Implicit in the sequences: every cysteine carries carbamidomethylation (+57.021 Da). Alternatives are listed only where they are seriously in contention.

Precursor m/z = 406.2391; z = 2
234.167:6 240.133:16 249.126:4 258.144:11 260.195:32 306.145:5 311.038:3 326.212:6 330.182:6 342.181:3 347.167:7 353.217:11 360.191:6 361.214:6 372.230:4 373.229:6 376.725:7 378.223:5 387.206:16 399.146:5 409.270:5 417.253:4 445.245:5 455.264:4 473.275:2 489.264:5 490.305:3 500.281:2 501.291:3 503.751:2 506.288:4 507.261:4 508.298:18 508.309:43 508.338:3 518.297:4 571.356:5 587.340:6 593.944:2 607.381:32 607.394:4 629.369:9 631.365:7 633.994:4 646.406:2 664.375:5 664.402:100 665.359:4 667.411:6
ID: FGVTFLK 0.99
Modified residues: none; Elemental formula: C41H62N8O9; Calculated mass: 810.4640 Da; Mass error: -0.4 ppm; Intensity explained: 56%; Backbone bonds with an ion: 5 of 6; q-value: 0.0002; From protein: 3-hydroxybutyryl-CoA dehydratase (CCNA_02658, A0A0H3CCN9); Species: Caulobacter vibrioides
Peak identities:
260.20,y2
508.31,y4
607.38,y5
664.40,y6
665.36,b6
490.31,y4-H2O
387.21,b4-H2O
240.13,int(GVT-H2O)
258.14,int(GVT)

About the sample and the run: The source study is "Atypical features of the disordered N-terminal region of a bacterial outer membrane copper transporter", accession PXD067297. Organism: Caulobacter vibrioides NA1000. Enzyme: trypsin. The spectra were recorded on timsTOF Pro.